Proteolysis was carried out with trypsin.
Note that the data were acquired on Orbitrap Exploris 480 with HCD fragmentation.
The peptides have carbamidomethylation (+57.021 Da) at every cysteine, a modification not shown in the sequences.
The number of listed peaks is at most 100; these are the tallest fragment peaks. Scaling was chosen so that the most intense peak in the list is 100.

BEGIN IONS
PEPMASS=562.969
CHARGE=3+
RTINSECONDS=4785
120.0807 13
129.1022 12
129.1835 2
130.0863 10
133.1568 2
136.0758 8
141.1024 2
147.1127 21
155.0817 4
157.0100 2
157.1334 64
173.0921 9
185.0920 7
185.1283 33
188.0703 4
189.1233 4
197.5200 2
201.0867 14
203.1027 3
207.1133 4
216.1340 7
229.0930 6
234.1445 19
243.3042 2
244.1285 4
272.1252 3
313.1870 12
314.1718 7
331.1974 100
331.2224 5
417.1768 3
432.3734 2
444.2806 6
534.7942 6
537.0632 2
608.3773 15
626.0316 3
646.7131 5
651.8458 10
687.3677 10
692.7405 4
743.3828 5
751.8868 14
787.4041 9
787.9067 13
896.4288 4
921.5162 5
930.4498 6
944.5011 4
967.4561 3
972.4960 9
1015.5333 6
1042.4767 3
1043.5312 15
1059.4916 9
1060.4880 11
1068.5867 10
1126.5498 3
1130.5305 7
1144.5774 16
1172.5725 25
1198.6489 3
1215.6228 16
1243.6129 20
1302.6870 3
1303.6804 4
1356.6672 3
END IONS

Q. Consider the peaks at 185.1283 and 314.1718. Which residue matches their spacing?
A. The gap comes to 129.0435. The residue that fits is glutamate (E), residue mass 129.0426.

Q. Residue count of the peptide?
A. Its length is 15 residues.

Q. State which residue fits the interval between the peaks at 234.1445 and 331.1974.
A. With a residue mass of 97.0528, proline (P) matches the gap of 97.0529.

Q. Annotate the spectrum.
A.
147.1127  y1
234.1445  y2
331.1974  y3
444.2806  y4
921.5162  y8
1068.5867  y9
534.7942  y9++
1302.6870  y11
651.8458  y11++
687.3677  y12++
751.8868  y13++
787.4041  y14++
185.1283  b2
314.1718  b3
1243.6129  b11
129.1022  y1-H2O
130.0863  y1-NH3
216.1340  y2-H2O
313.1870  y3-H2O
157.1334  a2
1215.6228  a11
173.0921  AE-CO internal
185.0920  PS internal
201.0867  AE internal
272.1252  AEA internal
120.0807  imm(F)
136.0758  imm(Y)
787.9067  y14++ isotope
1303.6804  y11 isotope

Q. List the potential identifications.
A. LAEASFFSRAYIPSK [very high, 99%]